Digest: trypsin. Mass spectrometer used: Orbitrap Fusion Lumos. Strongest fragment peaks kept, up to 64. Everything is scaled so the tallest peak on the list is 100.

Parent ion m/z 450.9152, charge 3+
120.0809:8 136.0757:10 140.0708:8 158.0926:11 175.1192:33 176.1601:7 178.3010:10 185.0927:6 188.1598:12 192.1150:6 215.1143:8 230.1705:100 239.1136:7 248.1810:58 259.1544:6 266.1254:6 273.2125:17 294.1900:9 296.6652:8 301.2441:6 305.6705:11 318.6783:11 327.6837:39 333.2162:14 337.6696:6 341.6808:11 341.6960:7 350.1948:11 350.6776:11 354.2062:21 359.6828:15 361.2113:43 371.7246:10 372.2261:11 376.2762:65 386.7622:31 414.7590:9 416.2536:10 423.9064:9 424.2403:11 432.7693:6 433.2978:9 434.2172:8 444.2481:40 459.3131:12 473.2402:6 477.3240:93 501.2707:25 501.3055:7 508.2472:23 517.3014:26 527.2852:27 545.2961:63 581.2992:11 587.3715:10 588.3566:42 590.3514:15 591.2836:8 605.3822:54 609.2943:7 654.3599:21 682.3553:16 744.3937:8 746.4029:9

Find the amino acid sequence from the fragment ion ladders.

At charge 3+, a precursor m/z of 450.9152 gives a neutral mass of 1349.724 Da.

y-ion series, C-terminus onward, starting at 19.018 (water plus a proton):
y1 376.2762: +357.2584 = K(+229.16)
y2 477.3240: +101.0478 = T
y3 605.3822: +128.0582 = Q
From the end of the y ladder to the whole peptide (MH+): 745.35 = a stretch of undetermined residues

b ions, from the N-terminus, starting at a proton (1.007):
b1 361.2113: +360.2040 = M with the terminal +229.16
b2 508.2472: +147.0359 = M(+15.99)
b3 609.2943: +101.0471 = T

Joining the ladders at b 609.2943 and y 605.3822: 137.06 = H

Answer: the peptide is [TMT6plex]-MM[Oxidation]THQTK[TMT6plex], with calculated mass 1349.720 Da.

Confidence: 98%
Fragment matches:
m/z 230.1705: whole tag
m/z 294.1900: y3-H2O++
m/z 333.2162: a1+
m/z 361.2113: b1+
m/z 371.7246: y4++
m/z 376.2762: y1+
m/z 444.2481: b2-CH4SO+
m/z 459.3131: y2-H2O+
m/z 477.3240: y2+
m/z 508.2472: b2+
m/z 545.2961: b3-CH4SO+
m/z 581.2992: a3+
m/z 587.3715: y3-H2O+
m/z 588.3566: y3-NH3+
m/z 591.2836: b3-H2O+
m/z 605.3822: y3+
m/z 609.2943: b3+
m/z 682.3553: b4-CH4SO+